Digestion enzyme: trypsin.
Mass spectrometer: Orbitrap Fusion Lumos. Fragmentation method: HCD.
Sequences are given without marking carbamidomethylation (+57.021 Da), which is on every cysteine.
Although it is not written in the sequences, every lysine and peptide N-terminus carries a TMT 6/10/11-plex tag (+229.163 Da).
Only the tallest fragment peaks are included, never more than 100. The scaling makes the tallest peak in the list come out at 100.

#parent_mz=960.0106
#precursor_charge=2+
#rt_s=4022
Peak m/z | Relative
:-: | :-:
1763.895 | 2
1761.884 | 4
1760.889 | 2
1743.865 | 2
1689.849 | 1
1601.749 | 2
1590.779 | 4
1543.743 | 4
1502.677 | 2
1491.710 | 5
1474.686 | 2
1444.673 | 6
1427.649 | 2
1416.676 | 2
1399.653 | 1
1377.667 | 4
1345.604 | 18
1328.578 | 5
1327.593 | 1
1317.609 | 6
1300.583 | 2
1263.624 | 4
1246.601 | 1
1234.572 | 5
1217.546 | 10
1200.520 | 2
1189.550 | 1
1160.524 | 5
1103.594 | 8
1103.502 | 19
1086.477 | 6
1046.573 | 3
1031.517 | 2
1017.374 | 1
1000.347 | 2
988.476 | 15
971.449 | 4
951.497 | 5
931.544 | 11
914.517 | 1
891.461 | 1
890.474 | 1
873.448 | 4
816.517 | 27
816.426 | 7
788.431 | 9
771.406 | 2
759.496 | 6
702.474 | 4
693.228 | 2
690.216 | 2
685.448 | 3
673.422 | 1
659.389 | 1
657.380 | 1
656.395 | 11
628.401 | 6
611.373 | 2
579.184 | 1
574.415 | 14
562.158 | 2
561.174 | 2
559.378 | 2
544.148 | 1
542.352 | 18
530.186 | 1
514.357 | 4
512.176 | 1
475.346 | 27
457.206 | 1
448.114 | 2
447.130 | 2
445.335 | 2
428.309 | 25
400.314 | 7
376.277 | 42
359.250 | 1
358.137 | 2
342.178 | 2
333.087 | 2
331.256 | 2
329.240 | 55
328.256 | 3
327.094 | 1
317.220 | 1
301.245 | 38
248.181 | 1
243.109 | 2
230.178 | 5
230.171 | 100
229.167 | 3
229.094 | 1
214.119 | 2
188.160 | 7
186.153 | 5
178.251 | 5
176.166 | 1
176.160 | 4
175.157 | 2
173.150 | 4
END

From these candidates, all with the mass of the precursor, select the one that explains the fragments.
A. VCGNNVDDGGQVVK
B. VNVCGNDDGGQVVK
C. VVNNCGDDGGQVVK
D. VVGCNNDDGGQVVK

Answer: C (VVNNCGDDGGQVVK). The b and y ions that match come to 18 for A, 20 for B, 26 for C and 20 for D.

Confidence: confident, 99%
Ion assignments: y1 376.277, y2 475.346, y3 574.415, y4 702.474, y5 759.496, y6 816.517, y7 931.544, y8 1046.573, y9 1103.594, y10 1263.624, y11 1377.667, y12 1491.710, y13 1590.779, b1 329.240, b2 428.309, b3 542.352, b4 656.395, b5 816.426, b6 873.448, b7 988.476, b8 1103.502, b9 1160.524, b10 1217.546, b11 1345.604, b12 1444.673, b13 1543.743, y1-NH3 359.250, y4-NH3 685.448, y7-NH3 914.517, y10-NH3 1246.601, y12-NH3 1474.686, b7-NH3 971.449, b8-NH3 1086.477, b10-NH3 1200.520, b11-H2O 1327.593, b11-NH3 1328.578, b12-NH3 1427.649, a1 301.245, a2 400.314, a3 514.357, a4 628.401, a5 788.431, a10 1189.550, a11 1317.609, a12 1416.676, p-NH3²⁺ 951.497, int. VN 214.119, int. NN 229.094, int. GGQ 243.109, int. CGD 333.087, int. GGQV 342.178, int. DGGQ 358.137, int. NCGD 447.130, int. CGDD 448.114, intact tag 230.171